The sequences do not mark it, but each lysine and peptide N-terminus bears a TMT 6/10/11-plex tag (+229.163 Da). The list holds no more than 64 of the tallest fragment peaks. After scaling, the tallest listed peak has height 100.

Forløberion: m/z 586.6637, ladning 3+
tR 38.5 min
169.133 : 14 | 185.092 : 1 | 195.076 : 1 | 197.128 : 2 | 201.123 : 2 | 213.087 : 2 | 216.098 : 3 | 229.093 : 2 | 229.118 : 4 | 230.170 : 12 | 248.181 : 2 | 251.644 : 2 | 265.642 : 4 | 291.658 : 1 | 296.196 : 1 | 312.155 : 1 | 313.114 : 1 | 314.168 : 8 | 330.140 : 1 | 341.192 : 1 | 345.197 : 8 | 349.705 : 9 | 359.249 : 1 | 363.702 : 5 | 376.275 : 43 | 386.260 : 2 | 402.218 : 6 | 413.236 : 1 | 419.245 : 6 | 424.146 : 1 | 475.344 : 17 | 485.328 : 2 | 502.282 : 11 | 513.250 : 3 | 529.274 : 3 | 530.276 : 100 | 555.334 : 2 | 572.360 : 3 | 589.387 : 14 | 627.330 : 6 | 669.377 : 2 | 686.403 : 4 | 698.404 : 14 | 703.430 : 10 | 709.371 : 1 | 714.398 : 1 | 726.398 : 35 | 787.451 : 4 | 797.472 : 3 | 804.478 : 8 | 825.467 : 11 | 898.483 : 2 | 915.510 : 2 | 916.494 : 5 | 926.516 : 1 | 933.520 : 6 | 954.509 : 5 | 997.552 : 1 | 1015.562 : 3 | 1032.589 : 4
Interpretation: DGQPVVETNNVK
Chance of being right: 99%
Calculated monoisotopic mass: 1756.9725 Da; Error: -1.8 ppm; Explained intensity: 86%; Cleavages seen: 11 of 11; Residues whose order the peaks leave open: none
Peaks accounted for: b3 (530.276) | y1 (376.275) | b5 (726.398) | y2 (475.344) | int PV-CO (169.133) | a5 (698.404) | y3 (589.387) | tag ion (230.170) | a3 (502.282) | b6 (825.467) | y4 (703.430) | y5 (804.478) | b1 (345.197) | b4 (627.330) | y6 (933.520) | b2 (402.218) | b7 (954.509) | y6-NH3 (916.494) | y4-NH3 (686.403) | y5-NH3 (787.451) | y7 (1032.589) | int VE (229.118) | a6 (797.472) | y7-NH3 (1015.562) | b3-NH3 (513.250) | y3-NH3 (572.360) | int TN (216.098) | y6-H2O (915.510) | int PV (197.128) | int VE-CO (201.123) | int NN (229.093) | int TNN (330.140) | a7 (926.516) | int PVV (296.196) | b5-NH3 (709.371) | y1-NH3 (359.249)

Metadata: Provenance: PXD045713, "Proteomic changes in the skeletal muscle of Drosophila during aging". This sample is of Drosophila melanogaster origin. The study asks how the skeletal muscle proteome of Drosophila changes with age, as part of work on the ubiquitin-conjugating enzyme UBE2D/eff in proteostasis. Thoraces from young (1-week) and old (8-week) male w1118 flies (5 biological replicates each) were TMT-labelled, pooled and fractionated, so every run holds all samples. The sample: run type: fraction series; strain: w1118; material: thorax (skeletal muscle), male; mixed conditions: age 1 week and 8 weeks; fraction: 3. Proteolytic enzyme: trypsin. Tandem mass spectra were obtained on Orbitrap Fusion by means of HCD fragmentation.